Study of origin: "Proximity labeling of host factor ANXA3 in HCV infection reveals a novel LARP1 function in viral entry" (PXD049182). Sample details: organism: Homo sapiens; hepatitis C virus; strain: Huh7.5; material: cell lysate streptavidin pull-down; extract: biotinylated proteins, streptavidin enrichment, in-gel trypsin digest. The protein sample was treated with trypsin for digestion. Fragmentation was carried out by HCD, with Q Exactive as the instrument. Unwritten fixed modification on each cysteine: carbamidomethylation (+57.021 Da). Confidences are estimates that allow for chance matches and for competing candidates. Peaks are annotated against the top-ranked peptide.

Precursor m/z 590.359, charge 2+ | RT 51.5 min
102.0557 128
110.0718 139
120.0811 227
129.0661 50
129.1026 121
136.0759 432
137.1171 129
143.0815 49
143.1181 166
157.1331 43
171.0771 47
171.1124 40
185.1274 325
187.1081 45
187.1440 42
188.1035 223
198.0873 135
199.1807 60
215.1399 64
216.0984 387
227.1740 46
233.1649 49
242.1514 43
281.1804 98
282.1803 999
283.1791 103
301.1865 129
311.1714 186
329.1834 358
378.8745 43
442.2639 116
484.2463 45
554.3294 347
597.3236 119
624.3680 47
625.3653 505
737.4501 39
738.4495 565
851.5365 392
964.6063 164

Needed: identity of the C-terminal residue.
R (arginine).

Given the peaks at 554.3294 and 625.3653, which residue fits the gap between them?
The two peaks differ by 71.0359; this matches alanine (A), residue mass 71.0371.

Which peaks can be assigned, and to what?
y7 = 738.4495 | y6 = 625.3653 | y8 = 851.5365 | b2 = 216.0984 | b3 = 329.1834 | y5 = 554.3294 | y1 = 185.1274 | a2 = 188.1035 | b3-H2O = 311.1714 | int GL-CO = 143.1181 | b2-H2O = 198.0873 | a3 = 301.1865 | b4 = 442.2639 | int TL = 215.1399 | int LL-CO = 199.1807 | int AG = 129.0661 | int LL = 227.1740 | int LQ = 242.1514 | int TL-CO = 187.1440 | int GL = 171.1124

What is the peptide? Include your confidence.
NTLLIAGLQAR[+10.0083]
Match probability: 0.99

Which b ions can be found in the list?
b2, b3 and b4.

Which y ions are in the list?
y1, y5, y6, y7 and y8.

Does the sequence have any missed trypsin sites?
There are none.

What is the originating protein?
Dolichyl-diphosphooligosaccharide--protein glycosyltransferase 48 kDa subunit (DDOST, P39656, Homo sapiens), residues 240 to 250.